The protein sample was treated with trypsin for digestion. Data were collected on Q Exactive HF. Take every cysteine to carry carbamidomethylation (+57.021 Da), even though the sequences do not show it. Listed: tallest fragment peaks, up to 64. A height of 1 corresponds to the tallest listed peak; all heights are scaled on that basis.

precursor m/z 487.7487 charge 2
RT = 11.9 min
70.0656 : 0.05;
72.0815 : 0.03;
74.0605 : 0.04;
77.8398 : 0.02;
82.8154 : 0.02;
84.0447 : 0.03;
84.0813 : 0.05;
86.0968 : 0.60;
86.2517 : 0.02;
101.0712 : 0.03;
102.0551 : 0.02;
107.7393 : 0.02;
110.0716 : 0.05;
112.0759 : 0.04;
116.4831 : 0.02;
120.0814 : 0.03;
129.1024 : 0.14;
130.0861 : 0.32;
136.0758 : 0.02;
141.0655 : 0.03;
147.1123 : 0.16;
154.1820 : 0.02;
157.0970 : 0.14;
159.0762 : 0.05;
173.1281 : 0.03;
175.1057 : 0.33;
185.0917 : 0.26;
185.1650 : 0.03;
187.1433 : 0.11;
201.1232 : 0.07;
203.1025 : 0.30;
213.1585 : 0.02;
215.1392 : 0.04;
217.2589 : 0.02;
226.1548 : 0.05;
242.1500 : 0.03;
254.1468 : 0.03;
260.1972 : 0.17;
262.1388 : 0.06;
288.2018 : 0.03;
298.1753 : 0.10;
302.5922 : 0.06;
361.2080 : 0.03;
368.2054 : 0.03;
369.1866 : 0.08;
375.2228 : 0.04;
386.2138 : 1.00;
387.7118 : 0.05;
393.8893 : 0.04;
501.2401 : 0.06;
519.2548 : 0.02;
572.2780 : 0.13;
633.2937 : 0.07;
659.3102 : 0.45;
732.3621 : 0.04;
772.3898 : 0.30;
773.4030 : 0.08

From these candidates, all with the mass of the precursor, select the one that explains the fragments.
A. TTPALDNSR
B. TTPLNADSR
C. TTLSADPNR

Choice C (TTLSADPNR).

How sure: 99%
What each peak is: [(386.2138, "y(3)"), (501.2401, "y(4)"), (572.2780, "y(5)"), (659.3102, "y(6)"), (772.3898, "y(7)"), (203.1025, "b(2)"), (368.2054, "y(3)-18"), (369.1866, "y(3)-17"), (185.0917, "b(2)-18"), (298.1753, "b(3)-18"), (74.0605, "a(1)"), (175.1057, "a(2)"), (141.0655, "int(SA-18)"), (159.0762, "int(SA)"), (173.1281, "int(LS-28)"), (187.1433, "int(TL-28)"), (201.1232, "int(LS)"), (215.1392, "int(TL)"), (70.0656, "immonium P"), (86.0968, "immonium L/I")]